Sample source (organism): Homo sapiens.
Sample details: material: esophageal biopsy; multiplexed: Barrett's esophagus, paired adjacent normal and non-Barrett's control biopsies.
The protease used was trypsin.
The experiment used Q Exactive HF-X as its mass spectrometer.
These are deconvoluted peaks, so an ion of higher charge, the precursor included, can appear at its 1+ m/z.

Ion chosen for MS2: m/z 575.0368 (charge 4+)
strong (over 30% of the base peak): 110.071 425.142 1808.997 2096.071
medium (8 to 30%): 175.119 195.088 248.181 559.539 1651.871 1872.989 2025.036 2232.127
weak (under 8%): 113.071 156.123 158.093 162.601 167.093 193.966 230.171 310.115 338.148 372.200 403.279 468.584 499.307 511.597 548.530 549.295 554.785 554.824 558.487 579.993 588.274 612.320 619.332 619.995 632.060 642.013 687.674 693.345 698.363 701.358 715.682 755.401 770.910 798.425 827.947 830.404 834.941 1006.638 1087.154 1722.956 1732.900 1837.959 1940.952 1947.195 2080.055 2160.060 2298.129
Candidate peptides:
* HGDDLRNTK[TMT6plex]HEISEM[Oxidation]NR: 98%
Share of listed intensity explained: 69%
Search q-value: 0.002
Protein's organism: Homo sapiens
Observed mass: 2296.118 Da
Order not shown by the fragments: L5-H10, E14-N16
Assignments: 110.07 (H immonium) | 158.09 (y1-NH3) | 167.09 (a2) | 175.12 (y1) | 195.09 (b2) | 230.17 (intact tag) | 310.12 (b3) | 372.20 (y3-CH4SO) | 425.14 (b4) | 468.58 (b10+++) | 511.60 (b11+++) | 549.30 (b12+++) | 588.27 (y5-CH4SO) | 701.36 (y6-CH4SO) | 830.40 (y7-CH4SO) | 1732.90 (b13) | 1809.00 (y13-CH4SO) | 1872.99 (y13) | 2096.07 (y16-CH4SO) | 2160.06 (y16)